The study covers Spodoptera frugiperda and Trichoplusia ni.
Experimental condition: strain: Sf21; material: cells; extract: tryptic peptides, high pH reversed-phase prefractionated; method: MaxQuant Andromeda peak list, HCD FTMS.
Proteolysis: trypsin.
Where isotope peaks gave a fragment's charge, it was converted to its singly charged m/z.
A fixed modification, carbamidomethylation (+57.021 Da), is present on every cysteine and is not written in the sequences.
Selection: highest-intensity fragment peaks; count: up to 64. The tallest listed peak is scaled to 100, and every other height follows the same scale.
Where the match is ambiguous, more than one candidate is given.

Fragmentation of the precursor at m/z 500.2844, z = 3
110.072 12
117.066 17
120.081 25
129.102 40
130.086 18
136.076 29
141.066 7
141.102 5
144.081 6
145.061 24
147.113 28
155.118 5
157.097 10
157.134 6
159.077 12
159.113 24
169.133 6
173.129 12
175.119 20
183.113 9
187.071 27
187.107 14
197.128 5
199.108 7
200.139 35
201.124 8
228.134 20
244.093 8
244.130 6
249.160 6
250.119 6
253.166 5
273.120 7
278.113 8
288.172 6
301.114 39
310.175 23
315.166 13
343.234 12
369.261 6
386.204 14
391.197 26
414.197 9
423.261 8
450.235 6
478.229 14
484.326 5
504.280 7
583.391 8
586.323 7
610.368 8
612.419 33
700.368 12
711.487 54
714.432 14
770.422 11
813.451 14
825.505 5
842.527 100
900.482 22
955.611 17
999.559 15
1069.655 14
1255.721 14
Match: SGVGENIMVIRPVK
Probability: 99%
Modified residues: none | Molecular formula: C65H115N19O19S | Residues whose order the peaks leave open: S1-G2, G4-E5, I10-R11, P12-V13
Ion assignments:
| m/z | ion |
|---|---|
| 117.066 | a2 |
| 129.102 | y1-H2O |
| 130.086 | y1-NH3 |
| 145.061 | b2 |
| 147.113 | y1 |
| 244.130 | b3 |
| 301.114 | int. GEN |
| 343.234 | y3 |
| 369.261 | int. VIR |
| 414.197 | int. GENI |
| 612.419 | y5 |
| 711.487 | y6 |
| 825.505 | y7-NH3 |
| 842.527 | y7 |
| 955.611 | y8 |
| 1069.655 | y9 |
| 1255.721 | y11 |